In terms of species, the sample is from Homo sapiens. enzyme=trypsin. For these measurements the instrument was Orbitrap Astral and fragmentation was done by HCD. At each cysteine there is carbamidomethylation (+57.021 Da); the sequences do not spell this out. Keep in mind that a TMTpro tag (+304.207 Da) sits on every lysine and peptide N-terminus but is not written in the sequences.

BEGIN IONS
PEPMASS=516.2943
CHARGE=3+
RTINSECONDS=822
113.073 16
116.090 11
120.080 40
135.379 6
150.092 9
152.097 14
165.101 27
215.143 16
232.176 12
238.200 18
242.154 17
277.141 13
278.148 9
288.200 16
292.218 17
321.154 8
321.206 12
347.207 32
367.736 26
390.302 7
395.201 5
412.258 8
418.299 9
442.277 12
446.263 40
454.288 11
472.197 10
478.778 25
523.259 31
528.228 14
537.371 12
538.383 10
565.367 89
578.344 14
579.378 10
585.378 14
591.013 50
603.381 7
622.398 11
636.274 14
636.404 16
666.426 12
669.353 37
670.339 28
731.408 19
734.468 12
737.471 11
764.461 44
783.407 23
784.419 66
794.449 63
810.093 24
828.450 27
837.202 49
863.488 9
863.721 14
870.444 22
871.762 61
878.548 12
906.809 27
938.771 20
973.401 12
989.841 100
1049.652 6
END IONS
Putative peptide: LFAQLFQGYR
Match confidence: secure
Also possible: -
Mods: only the fixed ones
Molecular formula: C68[13C]7H112N16[15N]2O17
Calculated monoisotopic mass: 1545.8628 Da
Error: -1.1 ppm
Matched intensity: 22%
Protein match: Myotubularin-related protein 13 (SBF2, Q86WG5)
Location: 362-371
Order not fixed by the main ion series: G8-R10
Assignments: 120.08 = imm(F) | 321.15 = y2-NH3 | 390.30 = a1 | 395.20 = y3 | 418.30 = b1 | 523.26 = y4 | 537.37 = a2 | 565.37 = b2 | 636.40 = b3 | 670.34 = y5 | 764.46 = b4 | 783.41 = y6